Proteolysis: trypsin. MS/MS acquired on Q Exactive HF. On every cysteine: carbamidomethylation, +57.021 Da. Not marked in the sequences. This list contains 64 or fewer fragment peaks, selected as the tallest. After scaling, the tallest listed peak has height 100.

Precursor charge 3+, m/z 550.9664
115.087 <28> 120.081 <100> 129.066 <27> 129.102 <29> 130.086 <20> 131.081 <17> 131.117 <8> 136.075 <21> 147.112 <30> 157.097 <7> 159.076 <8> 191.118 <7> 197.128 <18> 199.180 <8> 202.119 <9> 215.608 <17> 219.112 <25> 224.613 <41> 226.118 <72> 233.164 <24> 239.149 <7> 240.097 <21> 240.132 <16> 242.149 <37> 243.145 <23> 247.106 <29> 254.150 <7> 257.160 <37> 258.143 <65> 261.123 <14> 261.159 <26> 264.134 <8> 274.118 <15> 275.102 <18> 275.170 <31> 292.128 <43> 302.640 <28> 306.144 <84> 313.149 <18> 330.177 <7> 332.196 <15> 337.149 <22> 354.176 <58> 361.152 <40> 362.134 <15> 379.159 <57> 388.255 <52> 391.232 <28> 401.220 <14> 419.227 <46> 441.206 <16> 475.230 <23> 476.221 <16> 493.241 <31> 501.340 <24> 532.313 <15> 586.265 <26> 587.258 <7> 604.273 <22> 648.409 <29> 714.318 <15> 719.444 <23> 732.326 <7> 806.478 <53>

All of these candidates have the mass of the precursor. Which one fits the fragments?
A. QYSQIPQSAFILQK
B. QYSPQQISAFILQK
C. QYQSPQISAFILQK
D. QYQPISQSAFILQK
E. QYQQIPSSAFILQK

B, peptide QYSPQQISAFILQK. Ion types: b and y; matched: 9 for A, 12 for B, 10 for C, 8 for D and 8 for E.

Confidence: 99%
Ion assignments: 120.081: Imm-F, 306.144: int(SAF), 226.118: int(PQ), 258.143: y2-NH3, 354.176: int(PQQ), 379.159: b3, 806.478: y7, 388.255: y3, 419.227: int(ISAF), 292.128: b2, 361.152: b3-H2O, 257.160: y2-H2O, 242.149: int(QI), 275.170: y2, 147.112: y1, 129.102: y1-H2O, 648.409: y5, 586.265: b5-H2O, 261.159: int(FI), 219.112: int(AF), 501.340: y4, 233.164: int(FI-CO), 719.444: y6, 604.273: b5, 136.075: Imm-Y, 130.086: y1-NH3, 275.102: b2-NH3, 313.149: int(SPQ), 131.081: int(SA-CO), 441.206: int(SPQQ), 476.221: b4, 274.118: b2-H2O, 332.196: int(AFI), 714.318: b6-H2O, 362.134: b3-NH3, 159.076: int(SA), 264.134: a2, 191.118: int(AF-CO), 732.326: b6